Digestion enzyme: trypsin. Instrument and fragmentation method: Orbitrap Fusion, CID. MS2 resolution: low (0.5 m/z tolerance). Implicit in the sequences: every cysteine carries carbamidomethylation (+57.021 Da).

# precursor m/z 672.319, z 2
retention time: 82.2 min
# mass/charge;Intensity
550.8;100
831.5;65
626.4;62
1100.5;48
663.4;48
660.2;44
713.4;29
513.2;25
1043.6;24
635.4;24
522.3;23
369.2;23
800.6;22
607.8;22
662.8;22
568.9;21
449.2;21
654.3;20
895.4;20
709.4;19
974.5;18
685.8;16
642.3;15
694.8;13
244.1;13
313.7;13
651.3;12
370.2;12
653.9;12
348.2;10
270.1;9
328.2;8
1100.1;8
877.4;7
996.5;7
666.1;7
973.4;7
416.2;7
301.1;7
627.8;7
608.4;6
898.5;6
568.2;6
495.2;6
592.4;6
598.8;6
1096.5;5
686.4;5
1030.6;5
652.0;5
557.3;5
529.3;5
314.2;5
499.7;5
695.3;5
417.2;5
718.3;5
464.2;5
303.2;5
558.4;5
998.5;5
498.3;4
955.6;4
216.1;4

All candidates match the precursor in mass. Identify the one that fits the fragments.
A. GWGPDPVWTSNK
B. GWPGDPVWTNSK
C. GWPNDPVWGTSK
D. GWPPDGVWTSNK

A fits best. Counting the matched b and y ions gives 15 for A, 12 for B, 3 for C and 9 for D.

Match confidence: near certain
Assignments: a2 at 216.1; b2 at 244.1; b3 at 301.1; y3 at 348.2; y7^2 at 416.2; y4 at 449.2; b5-18 at 495.2; b5 at 513.2; y9^2 at 522.3; y10^2 at 550.8; b6-18 at 592.4; y5 at 635.4; precursor-18^2 at 663.4; b7 at 709.4; y7 at 831.5; b8-18 at 877.4; b8 at 895.4; b9 at 996.5; y9 at 1043.6; y10 at 1100.5